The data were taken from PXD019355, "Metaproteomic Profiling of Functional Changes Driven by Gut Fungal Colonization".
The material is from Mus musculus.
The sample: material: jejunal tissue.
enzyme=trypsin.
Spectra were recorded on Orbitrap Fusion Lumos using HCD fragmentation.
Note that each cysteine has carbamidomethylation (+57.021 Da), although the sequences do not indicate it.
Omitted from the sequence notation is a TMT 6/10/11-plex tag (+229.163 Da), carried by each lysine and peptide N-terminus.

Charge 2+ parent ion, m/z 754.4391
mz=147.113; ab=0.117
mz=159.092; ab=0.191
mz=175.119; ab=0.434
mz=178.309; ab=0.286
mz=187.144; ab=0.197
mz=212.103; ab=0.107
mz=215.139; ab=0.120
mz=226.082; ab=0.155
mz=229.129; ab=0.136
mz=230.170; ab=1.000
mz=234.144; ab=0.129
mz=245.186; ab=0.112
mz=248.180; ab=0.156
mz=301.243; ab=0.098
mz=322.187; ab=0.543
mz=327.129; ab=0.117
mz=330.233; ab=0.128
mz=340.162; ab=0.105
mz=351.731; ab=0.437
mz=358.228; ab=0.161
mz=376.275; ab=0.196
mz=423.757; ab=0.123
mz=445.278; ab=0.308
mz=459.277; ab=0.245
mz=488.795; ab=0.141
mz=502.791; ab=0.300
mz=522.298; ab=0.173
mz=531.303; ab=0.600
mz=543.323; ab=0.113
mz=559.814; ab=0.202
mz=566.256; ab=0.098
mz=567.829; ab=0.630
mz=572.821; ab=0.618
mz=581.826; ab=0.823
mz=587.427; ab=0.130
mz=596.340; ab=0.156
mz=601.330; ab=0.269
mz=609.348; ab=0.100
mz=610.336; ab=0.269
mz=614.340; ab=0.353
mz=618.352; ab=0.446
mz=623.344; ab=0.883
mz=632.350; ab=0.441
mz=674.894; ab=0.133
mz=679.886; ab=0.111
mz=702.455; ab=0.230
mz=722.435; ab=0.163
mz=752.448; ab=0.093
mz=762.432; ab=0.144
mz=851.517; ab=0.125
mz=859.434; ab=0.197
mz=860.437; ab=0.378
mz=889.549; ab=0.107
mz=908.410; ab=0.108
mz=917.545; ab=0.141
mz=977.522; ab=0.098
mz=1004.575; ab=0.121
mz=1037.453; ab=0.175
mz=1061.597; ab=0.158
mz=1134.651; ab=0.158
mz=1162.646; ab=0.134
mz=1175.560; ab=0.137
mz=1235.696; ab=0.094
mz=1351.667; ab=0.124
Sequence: KDGSASGTTLL
Est. probability: 0.99
Modified residues: only the fixed ones; Elemental formula: C59[13C]8H116N14[15N]2O22; Theoretical neutral mass: 1506.8659 Da; Precursor error: -1.5 ppm; Cleavages seen: 7 of 10; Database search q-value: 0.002; Neutral mass: 1506.864 Da; Order not shown by the fragments: G3-A5
Assigned peaks: 245.186 is y2; 587.427 is b1; 702.455 is b2; 917.545 is b5; 459.277 is b5^2+; 1004.575 is b6; 502.791 is b6^2+; 1061.597 is b7; 531.303 is b7^2+; 1162.646 is b8; 581.826 is b8^2+; 632.350 is b9^2+; 522.298 is b7-H2O^2+; 572.821 is b8-H2O^2+; 623.344 is b9-H2O^2+; 679.886 is b10-H2O^2+; 889.549 is a5; 1134.651 is a8; 230.170 is intact tag